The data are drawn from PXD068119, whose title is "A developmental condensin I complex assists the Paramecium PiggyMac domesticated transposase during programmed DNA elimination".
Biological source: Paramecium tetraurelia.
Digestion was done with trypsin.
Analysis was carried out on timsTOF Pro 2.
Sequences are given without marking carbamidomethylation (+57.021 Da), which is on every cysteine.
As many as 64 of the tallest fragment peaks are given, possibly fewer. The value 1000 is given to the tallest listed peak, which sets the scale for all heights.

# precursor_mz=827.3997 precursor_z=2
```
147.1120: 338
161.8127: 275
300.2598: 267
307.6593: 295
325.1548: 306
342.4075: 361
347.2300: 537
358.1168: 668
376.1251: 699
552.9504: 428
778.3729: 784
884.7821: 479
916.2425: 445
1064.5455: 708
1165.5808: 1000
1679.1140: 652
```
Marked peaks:
147.1120 → y1 +K
347.2300 → y3 +LS
1064.5455 → y9
1165.5808 → y10 +T
376.1251 → b3 +CSQ
358.1168 → b3-H2O
Leading candidate: CSQLTSQTQCILSK
Probability: 0.90
PTMs: only the fixed ones
Molecular formula: C66H116N20O25S2
Calculated mass: 1652.7862 Da
Precursor mass error: -0.8 ppm
Bond coverage: 5 of 13
Protein match: Mini antigen (GSPATT00025141001, A0EAU0)
Protein positions: 551-564
Neutral mass: 1652.785 Da